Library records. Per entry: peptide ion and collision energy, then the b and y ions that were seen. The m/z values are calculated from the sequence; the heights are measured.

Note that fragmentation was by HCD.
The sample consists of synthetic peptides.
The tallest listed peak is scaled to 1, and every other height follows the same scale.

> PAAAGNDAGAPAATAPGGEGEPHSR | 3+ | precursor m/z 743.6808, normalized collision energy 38
Mz=169.10; rel_int=0.358; annotation=b2
Mz=175.12; rel_int=0.082; annotation=y1
Mz=200.11; rel_int=0.024; annotation=y3^2+
Mz=240.13; rel_int=0.296; annotation=b3
Mz=262.15; rel_int=0.059; annotation=y2
Mz=311.17; rel_int=0.091; annotation=b4
Mz=313.16; rel_int=0.030; annotation=y5^2+
Mz=368.19; rel_int=0.058; annotation=b5
Mz=434.70; rel_int=0.016; annotation=y8^2+
Mz=463.21; rel_int=0.030; annotation=y9^2+
Mz=482.24; rel_int=0.048; annotation=b6
Mz=496.26; rel_int=0.528; annotation=y4
Mz=511.74; rel_int=0.295; annotation=y10^2+
Mz=547.25; rel_int=0.028; annotation=y11^2+
Mz=597.26; rel_int=0.113; annotation=b7
Mz=625.31; rel_int=0.028; annotation=y5
Mz=668.30; rel_int=0.041; annotation=b8
Mz=682.33; rel_int=0.244; annotation=y6
Mz=725.32; rel_int=0.169; annotation=b9
Mz=796.36; rel_int=0.451; annotation=b10
Mz=811.37; rel_int=0.063; annotation=y7
Mz=868.39; rel_int=0.148; annotation=y8
Mz=925.41; rel_int=0.345; annotation=y9
Mz=964.45; rel_int=0.108; annotation=b12
Mz=1022.47; rel_int=1.000; annotation=y10
Mz=1035.49; rel_int=0.034; annotation=b13
Mz=1093.50; rel_int=0.089; annotation=y11
Mz=1194.55; rel_int=0.052; annotation=y12
Mz=1265.59; rel_int=0.035; annotation=y13
Mz=1433.68; rel_int=0.045; annotation=y15

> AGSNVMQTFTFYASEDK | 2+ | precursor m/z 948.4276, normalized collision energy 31
Mz=129.07; rel_int=0.074; annotation=b2
Mz=147.11; rel_int=0.137; annotation=y1
Mz=216.10; rel_int=0.094; annotation=b3
Mz=262.14; rel_int=0.241; annotation=y2
Mz=330.14; rel_int=0.273; annotation=b4
Mz=391.18; rel_int=0.091; annotation=y3
Mz=429.21; rel_int=0.525; annotation=b5
Mz=478.21; rel_int=0.479; annotation=y4
Mz=549.25; rel_int=0.642; annotation=y5
Mz=560.25; rel_int=0.165; annotation=b6
Mz=688.31; rel_int=0.068; annotation=b7
Mz=712.31; rel_int=0.596; annotation=y6
Mz=859.38; rel_int=0.487; annotation=y7
Mz=960.43; rel_int=0.468; annotation=y8
Mz=1107.50; rel_int=0.552; annotation=y9
Mz=1208.55; rel_int=0.808; annotation=y10
Mz=1336.61; rel_int=0.545; annotation=y11
Mz=1467.65; rel_int=1.000; annotation=y12
Mz=1566.71; rel_int=0.160; annotation=y13

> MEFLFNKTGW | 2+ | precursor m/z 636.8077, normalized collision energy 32
Mz=205.10; rel_int=0.152; annotation=y1
Mz=261.09; rel_int=1.000; annotation=b2
Mz=262.12; rel_int=0.150; annotation=y2
Mz=363.17; rel_int=0.021; annotation=y3
Mz=408.16; rel_int=0.445; annotation=b3
Mz=491.26; rel_int=0.329; annotation=y4
Mz=506.77; rel_int=0.017; annotation=y8^2+
Mz=521.24; rel_int=0.033; annotation=b4
Mz=605.30; rel_int=0.290; annotation=y5
Mz=752.37; rel_int=0.492; annotation=y6
Mz=865.46; rel_int=0.202; annotation=y7
Mz=1011.50; rel_int=0.019; annotation=b8
Mz=1012.53; rel_int=0.173; annotation=y8
Mz=1068.52; rel_int=0.020; annotation=b9
Mz=1141.57; rel_int=0.041; annotation=y9

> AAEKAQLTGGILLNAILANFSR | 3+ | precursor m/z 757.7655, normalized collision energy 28
Mz=143.08; rel_int=0.032; annotation=b2
Mz=175.12; rel_int=0.068; annotation=y1
Mz=262.15; rel_int=0.083; annotation=y2
Mz=272.12; rel_int=0.025; annotation=b3
Mz=354.20; rel_int=0.012; annotation=y6^2+
Mz=400.22; rel_int=0.033; annotation=b4
Mz=407.23; rel_int=0.013; annotation=b8^2+
Mz=409.22; rel_int=0.088; annotation=y3
Mz=410.74; rel_int=0.022; annotation=y7^2+
Mz=435.74; rel_int=0.010; annotation=b9^2+
Mz=464.25; rel_int=0.149; annotation=b10^2+
Mz=471.26; rel_int=0.050; annotation=b5
Mz=503.28; rel_int=0.017; annotation=y9^2+
Mz=520.79; rel_int=0.320; annotation=b11^2+
Mz=523.26; rel_int=0.333; annotation=y4
Mz=559.82; rel_int=0.030; annotation=y10^2+
Mz=577.33; rel_int=0.297; annotation=b12^2+
Mz=594.30; rel_int=0.736; annotation=y5
Mz=599.31; rel_int=0.083; annotation=b6
Mz=616.36; rel_int=0.019; annotation=y11^2+
Mz=633.87; rel_int=0.110; annotation=b13^2+
Mz=690.90; rel_int=0.106; annotation=b14^2+
Mz=707.38; rel_int=1.000; annotation=y6
Mz=712.40; rel_int=0.166; annotation=b7
Mz=726.41; rel_int=0.736; annotation=b15^2+
Mz=782.96; rel_int=0.086; annotation=b16^2+
Mz=813.45; rel_int=0.072; annotation=b8
Mz=820.47; rel_int=0.647; annotation=y7
Mz=839.50; rel_int=0.026; annotation=b17^2+
Mz=870.47; rel_int=0.030; annotation=b9
Mz=891.50; rel_int=0.317; annotation=y8
Mz=927.49; rel_int=0.304; annotation=b10
Mz=936.54; rel_int=0.012; annotation=y18^2+
Mz=1005.55; rel_int=0.608; annotation=y9
Mz=1040.57; rel_int=0.358; annotation=b11
Mz=1118.63; rel_int=0.218; annotation=y10
Mz=1153.66; rel_int=0.201; annotation=b12
Mz=1231.72; rel_int=0.082; annotation=y11
Mz=1266.74; rel_int=0.039; annotation=b13
Mz=1380.78; rel_int=0.015; annotation=b14
Mz=1451.82; rel_int=0.025; annotation=b15

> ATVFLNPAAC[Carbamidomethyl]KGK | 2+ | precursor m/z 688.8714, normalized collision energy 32
Mz=147.11; rel_int=0.053; annotation=y1
Mz=173.09; rel_int=0.154; annotation=b2
Mz=204.13; rel_int=0.044; annotation=y2
Mz=272.16; rel_int=0.117; annotation=b3
Mz=332.23; rel_int=0.076; annotation=y3
Mz=366.20; rel_int=0.039; annotation=y7^2+
Mz=419.23; rel_int=0.139; annotation=b4
Mz=423.22; rel_int=0.066; annotation=y8^2+
Mz=479.76; rel_int=0.038; annotation=y9^2+
Mz=492.26; rel_int=0.114; annotation=y4
Mz=553.29; rel_int=0.102; annotation=y10^2+
Mz=563.30; rel_int=0.116; annotation=y5
Mz=602.83; rel_int=0.088; annotation=y11^2+
Mz=634.33; rel_int=0.074; annotation=y6
Mz=646.36; rel_int=0.019; annotation=b6
Mz=731.39; rel_int=1.000; annotation=y7
Mz=845.43; rel_int=0.676; annotation=y8
Mz=958.51; rel_int=0.366; annotation=y9
Mz=1105.58; rel_int=0.277; annotation=y10
Mz=1204.65; rel_int=0.067; annotation=y11
Mz=1230.63; rel_int=0.019; annotation=b12

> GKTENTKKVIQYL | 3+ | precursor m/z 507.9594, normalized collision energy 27
Mz=132.10; rel_int=0.667; annotation=y1
Mz=186.12; rel_int=0.413; annotation=b2
Mz=287.17; rel_int=0.042; annotation=b3
Mz=295.17; rel_int=0.912; annotation=y2
Mz=316.16; rel_int=0.014; annotation=b6^2+
Mz=380.20; rel_int=0.007; annotation=b7^2+
Mz=416.21; rel_int=0.057; annotation=b4
Mz=423.22; rel_int=0.040; annotation=y3
Mz=444.25; rel_int=0.037; annotation=b8^2+
Mz=493.79; rel_int=0.124; annotation=b9^2+
Mz=530.26; rel_int=0.042; annotation=b5
Mz=550.33; rel_int=0.245; annotation=b10^2+
Mz=553.83; rel_int=0.057; annotation=y9^2+
Mz=614.36; rel_int=1.000; annotation=b11^2+
Mz=618.35; rel_int=0.047; annotation=y10^2+
Mz=668.88; rel_int=0.849; annotation=y11^2+
Mz=695.89; rel_int=0.784; annotation=b12^2+
Mz=759.40; rel_int=0.041; annotation=b7
Mz=763.47; rel_int=0.037; annotation=y6
Mz=887.49; rel_int=0.015; annotation=b8
Mz=891.57; rel_int=0.011; annotation=y7
Mz=986.56; rel_int=0.018; annotation=b9
Mz=1099.65; rel_int=0.010; annotation=b10

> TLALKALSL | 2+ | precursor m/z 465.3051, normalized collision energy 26
Mz=132.10; rel_int=0.071; annotation=y1
Mz=215.14; rel_int=0.432; annotation=b2
Mz=219.13; rel_int=0.108; annotation=y2
Mz=286.18; rel_int=0.096; annotation=b3
Mz=332.22; rel_int=0.006; annotation=y3
Mz=358.24; rel_int=0.008; annotation=y7^2+
Mz=399.26; rel_int=0.017; annotation=b4
Mz=399.76; rel_int=0.004; annotation=b8^2+
Mz=403.26; rel_int=0.007; annotation=y4
Mz=414.78; rel_int=0.027; annotation=y8^2+
Mz=527.36; rel_int=0.006; annotation=b5
Mz=531.35; rel_int=0.109; annotation=y5
Mz=598.39; rel_int=0.029; annotation=b6
Mz=644.43; rel_int=0.194; annotation=y6
Mz=711.48; rel_int=0.061; annotation=b7
Mz=715.47; rel_int=1.000; annotation=y7
Mz=798.51; rel_int=0.059; annotation=b8
Mz=828.56; rel_int=0.023; annotation=y8